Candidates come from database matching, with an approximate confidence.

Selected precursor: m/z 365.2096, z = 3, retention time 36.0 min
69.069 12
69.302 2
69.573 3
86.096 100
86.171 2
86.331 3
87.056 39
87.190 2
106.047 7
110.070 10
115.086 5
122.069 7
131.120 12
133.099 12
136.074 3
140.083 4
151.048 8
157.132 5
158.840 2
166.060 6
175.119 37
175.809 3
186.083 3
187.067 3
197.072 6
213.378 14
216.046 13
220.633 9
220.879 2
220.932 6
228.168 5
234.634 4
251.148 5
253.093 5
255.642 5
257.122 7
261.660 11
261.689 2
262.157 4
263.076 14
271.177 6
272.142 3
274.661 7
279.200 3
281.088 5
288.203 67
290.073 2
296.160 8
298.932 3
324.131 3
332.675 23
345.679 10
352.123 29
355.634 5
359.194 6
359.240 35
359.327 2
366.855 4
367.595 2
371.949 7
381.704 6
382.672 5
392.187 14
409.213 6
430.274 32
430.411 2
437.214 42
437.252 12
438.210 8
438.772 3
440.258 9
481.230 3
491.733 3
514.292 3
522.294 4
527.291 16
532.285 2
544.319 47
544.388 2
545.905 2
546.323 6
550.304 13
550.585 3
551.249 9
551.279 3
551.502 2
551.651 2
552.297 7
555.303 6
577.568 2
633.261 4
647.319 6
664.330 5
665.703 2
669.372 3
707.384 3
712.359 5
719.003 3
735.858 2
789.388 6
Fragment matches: 175.12 (y1) | 288.20 (y2) | 359.24 (y3) | 430.27 (y4) | 544.32 (y5) | 251.15 (b2) | 437.21 (b4) | 550.30 (b5) | 664.33 (b6) | 332.68 (b6²⁺) | 271.18 (y2-NH3) | 527.29 (y5-NH3) | 532.29 (b5-H2O) | 647.32 (b6-NH3) | 359.19 (b7-H2O²⁺) | 789.39 (b8-NH3) | 253.09 (internal HD) | 257.12 (internal NAA) | 324.13 (internal HDA) | 86.10 (imm(L/I)) | 87.06 (imm(N)) | 110.07 (imm(H))
Call: IHDAINAALR (very strong, 99%)
PTMs: none | Mass error: +2.7 ppm | Explained intensity: 54% | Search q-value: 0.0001 | Source protein: DUF4040 domain-containing protein (nuoL, I3R3H6) | Precursor neutral mass: 1092.607 Da

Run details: Source species: Haloferax mediterranei ATCC 33500. Sample conditions: strain: R-4 (ATCC 33500); material: membrane fraction (detergent micelles); genotype: wild type; treatment: anaerobic with 50 mM nitrate (denitrifying); time: 6 days anaerobic incubation; medium: 20% salt water with 0.5% yeast extract; extract: Triton X-100 solubilised membrane proteins; method: reversed-phase peptide LC, positive ESI QTOF, Auto MS/MS. Cleavage enzyme: trypsin. Method used for fragmentation: CID.